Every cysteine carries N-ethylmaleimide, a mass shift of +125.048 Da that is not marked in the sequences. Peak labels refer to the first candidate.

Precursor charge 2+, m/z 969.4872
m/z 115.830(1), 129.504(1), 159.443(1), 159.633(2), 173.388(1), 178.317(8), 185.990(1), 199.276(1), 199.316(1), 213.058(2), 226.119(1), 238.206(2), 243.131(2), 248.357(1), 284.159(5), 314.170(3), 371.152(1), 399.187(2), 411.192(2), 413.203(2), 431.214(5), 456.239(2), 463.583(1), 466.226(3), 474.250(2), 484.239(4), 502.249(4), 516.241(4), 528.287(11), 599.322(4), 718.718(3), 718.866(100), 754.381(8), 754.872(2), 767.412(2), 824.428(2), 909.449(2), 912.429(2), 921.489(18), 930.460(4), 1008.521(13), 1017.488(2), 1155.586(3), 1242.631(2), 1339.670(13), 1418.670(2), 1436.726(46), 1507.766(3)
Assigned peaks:
mz,ion
226.119,int. PQ
243.131,int. LE
284.159,b3-H2O
314.170,int. LEA
413.203,b4-H2O
431.214,b4
484.239,b5-H2O
502.249,b5
516.241,int. PPSFS
528.287,y4
599.322,y5
718.866,y14++
754.381,y15++
767.412,y7
824.428,y8
912.429,b9-H2O
921.489,y9
930.460,b9
1008.521,y10
1017.488,b10
1155.586,y11
1242.631,y12
1339.670,b14
1436.726,y14
1507.766,b16
Peptide call: STLEAPPSFSPGPAAPQQR
How sure: 0.99
Modified residues: none
Elemental formula: C85H132N24O28
Calculated monoisotopic mass: 1936.9643 Da
Matched intensity: 86%
Protein: FGENESH: predicted gene_8.469 protein (FGENESH: predicted gene_8.469, A0A0K3CIG6)
Location: 248-266
Protein's organism: Rhodotorula toruloides
Order not shown by the fragments: S1-E4, P13-A14, Q17-R19

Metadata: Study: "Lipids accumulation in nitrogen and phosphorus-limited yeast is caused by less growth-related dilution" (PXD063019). Species in the dataset: Yarrowia lipolytica and Rhodotorula toruloides. Conditions of this sample: strain: IFO0880; material: cells; method: label-free data-dependent acquisition, Orbitrap Fusion Lumos. Digested with trypsin. Which fragmentation method? HCD.